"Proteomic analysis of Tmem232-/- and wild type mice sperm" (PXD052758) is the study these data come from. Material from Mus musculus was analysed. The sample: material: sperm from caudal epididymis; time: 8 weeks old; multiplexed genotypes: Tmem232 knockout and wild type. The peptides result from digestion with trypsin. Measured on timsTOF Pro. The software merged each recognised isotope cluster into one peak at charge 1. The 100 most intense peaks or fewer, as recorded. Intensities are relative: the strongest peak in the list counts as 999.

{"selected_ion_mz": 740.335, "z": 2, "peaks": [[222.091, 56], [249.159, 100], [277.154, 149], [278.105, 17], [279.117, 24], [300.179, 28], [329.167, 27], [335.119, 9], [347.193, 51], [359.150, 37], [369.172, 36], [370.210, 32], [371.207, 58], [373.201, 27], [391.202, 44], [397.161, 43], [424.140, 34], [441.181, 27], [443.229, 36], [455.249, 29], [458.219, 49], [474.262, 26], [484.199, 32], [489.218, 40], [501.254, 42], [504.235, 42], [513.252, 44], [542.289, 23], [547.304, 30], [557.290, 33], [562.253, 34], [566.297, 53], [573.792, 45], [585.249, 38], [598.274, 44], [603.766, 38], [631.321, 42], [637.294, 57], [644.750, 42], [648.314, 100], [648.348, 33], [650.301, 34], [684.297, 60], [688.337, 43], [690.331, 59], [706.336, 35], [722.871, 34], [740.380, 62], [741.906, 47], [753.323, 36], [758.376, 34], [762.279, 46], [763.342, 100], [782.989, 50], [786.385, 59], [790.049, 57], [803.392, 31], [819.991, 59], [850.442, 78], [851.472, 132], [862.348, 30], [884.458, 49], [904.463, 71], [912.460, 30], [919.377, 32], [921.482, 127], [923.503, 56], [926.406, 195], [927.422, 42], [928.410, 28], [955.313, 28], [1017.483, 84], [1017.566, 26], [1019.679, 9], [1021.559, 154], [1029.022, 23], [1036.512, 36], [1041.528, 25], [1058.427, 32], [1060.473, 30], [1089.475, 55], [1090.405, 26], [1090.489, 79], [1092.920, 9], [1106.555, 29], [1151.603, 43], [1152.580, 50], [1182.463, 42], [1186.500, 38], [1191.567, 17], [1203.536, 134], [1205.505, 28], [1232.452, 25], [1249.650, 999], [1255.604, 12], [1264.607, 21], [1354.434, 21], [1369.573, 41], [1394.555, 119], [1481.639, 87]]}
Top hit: LYNYYDDEKEK, 0.99
Elemental formula: C67H94N14O24
Monoisotopic mass: 1478.6565 Da
Source protein: Serpin H1 (Serpinh1, P19324)
Position in protein: 241-251
Taxon: Mus musculus
Observed mass: 1478.655 Da
Termini: one end was not made by the enzyme
Order not shown by the fragments: L1-Y2, D7-K11
Peak assignments:
926.406	y7+
277.154	b2+
1203.536	y9+
763.342	y6+
249.159	a2+
648.314	y5+
1089.475	y8+
391.202	b3+
1186.500	b9-H2O+
1058.427	b8-H2O+